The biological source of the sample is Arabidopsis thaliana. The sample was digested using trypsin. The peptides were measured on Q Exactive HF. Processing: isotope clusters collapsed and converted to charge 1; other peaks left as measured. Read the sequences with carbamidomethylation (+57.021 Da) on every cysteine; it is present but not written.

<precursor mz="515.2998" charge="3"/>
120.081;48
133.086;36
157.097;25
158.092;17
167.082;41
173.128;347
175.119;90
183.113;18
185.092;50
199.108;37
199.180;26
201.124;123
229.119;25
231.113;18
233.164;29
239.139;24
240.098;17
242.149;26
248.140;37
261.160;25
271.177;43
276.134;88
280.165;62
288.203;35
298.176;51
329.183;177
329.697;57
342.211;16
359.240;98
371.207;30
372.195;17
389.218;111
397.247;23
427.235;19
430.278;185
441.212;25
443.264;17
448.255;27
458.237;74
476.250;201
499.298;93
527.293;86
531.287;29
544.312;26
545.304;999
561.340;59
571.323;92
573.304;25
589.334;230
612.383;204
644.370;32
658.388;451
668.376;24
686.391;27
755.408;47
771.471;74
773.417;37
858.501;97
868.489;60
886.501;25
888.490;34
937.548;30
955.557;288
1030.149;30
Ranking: {"SLQFLPSIIS(+27.99)AALR": 0.90}
Formula: C71H118N18O20
Theoretical neutral mass: 1542.8770 Da
Matched intensity: 86%
Residues whose order the peaks leave open: S1-L2
Matched peaks: 175.119 = y1; 288.203 = y2; 359.240 = y3; 430.278 = y4; 545.304 = y5; 658.388 = y6; 329.697 = y6 2+; 771.471 = y7; 858.501 = y8; 955.557 = y9; 201.124 = b2; 329.183 = b3; 476.250 = b4; 589.334 = b5; 686.391 = b6; 773.417 = b7; 886.501 = b8; 158.092 = y1-NH3; 271.177 = y2-NH3; 342.211 = y3-NH3; 527.293 = y5-H2O; 937.548 = y9-H2O; 183.113 = b2-H2O; 458.237 = b4-H2O; 571.323 = b5-H2O; 668.376 = b6-H2O; 755.408 = b7-H2O; 868.489 = b8-H2O; 173.128 = a2; 448.255 = a4; 561.340 = a5; 157.097 = PS-CO internal; 167.082 = PS-H2O internal; 185.092 = PS internal; 229.119 = IS(+27.99) internal; 233.164 = FL-CO internal; 242.149 = LQ internal; 248.140 = QF-CO internal; 261.160 = FL internal; 276.134 = QF internal; 280.165 = LPS-H2O internal; 298.176 = LPS internal; 389.218 = LQF internal; 120.081 = imm F